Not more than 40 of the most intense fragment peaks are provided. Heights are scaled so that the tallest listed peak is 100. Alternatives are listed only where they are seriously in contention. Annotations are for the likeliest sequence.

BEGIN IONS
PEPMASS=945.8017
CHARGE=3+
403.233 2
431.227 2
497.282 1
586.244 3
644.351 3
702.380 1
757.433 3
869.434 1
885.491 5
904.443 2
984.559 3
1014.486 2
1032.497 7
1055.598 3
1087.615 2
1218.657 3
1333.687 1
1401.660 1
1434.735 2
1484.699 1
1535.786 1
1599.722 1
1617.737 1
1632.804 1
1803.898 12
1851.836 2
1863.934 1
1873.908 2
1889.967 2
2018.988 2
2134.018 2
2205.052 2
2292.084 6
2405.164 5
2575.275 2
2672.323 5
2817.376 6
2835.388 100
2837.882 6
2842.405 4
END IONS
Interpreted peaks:
  497.282 y5
  644.351 y6
  757.433 y7
  885.491 y8
  984.559 y9
  1055.598 y10
  1218.657 y11
  1333.687 y12
  1434.735 y13
  1535.786 y14
  1803.898 y18
  2018.988 y20
  2134.018 y21
  2205.052 y22
  2292.084 y23
  2405.164 y24
  2575.275 y26
  2672.323 y27
  431.227 b4
  702.380 b7
  904.443 b9
  1032.497 b10
  1401.660 b15
  1617.737 b17
  1851.836 b19
  1632.804 y16-NH3
  1014.486 b10-H2O
  1484.699 b16-H2O
  1599.722 b17-H2O
  403.233 a4
  2835.388 parent
Suggested sequence: YPGIISADSQPGGGTTDYAVQIFHAAAK
Confidence: near certain
Precursor mass error: -1.5 ppm
Share of listed intensity explained: 88%
Backbone bonds with an ion: 19 of 27
From protein: L-threonine 3-dehydrogenase, mitochondrial (Tdh, Q8K3F7)
Location: 222-249
Order taken from the database: G3-I4, P11-G14, H24-K28

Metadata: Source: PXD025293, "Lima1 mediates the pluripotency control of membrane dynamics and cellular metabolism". Taxon: Mus musculus. Conditions of this sample: treatment: proximity-dependent biotinylation of Lima1 interactors; extract: anti-biotin antibody enrichment of biotinylated peptides. The protein sample was treated with trypsin for digestion. The instrument used was timsTOF Pro. The software merged each recognised isotope cluster into one peak at charge 1.